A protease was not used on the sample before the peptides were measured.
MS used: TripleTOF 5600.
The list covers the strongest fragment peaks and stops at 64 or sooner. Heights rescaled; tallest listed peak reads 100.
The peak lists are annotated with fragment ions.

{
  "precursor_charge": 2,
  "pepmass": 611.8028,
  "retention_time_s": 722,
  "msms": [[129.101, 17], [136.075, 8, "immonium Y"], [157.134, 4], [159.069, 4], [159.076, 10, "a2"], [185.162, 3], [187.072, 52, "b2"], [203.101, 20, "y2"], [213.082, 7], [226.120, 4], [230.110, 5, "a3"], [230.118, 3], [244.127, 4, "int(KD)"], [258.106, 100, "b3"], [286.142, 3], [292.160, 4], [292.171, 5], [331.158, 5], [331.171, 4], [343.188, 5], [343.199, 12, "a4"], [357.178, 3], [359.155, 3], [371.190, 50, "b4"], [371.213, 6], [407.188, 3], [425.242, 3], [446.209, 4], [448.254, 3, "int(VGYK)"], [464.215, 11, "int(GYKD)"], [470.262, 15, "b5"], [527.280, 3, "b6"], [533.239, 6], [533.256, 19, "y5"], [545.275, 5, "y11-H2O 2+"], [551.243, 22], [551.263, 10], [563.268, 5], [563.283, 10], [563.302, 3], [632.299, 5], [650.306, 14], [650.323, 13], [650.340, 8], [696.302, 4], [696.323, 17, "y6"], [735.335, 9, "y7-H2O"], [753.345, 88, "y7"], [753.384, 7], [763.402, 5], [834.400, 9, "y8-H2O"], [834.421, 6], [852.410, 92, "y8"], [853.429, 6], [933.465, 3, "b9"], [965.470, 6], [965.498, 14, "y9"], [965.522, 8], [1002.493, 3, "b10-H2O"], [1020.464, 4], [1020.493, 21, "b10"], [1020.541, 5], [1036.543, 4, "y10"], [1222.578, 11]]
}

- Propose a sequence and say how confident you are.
  DAAIVGYKDSPS
Certainty: 99%

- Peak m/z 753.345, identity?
  The ion y7 gives the peak at m/z 753.345; it corresponds to the last 7 residues (GYKDSPS), charge 1+.

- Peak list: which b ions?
  b2, b3, b4, b5, b6, b9 and b10.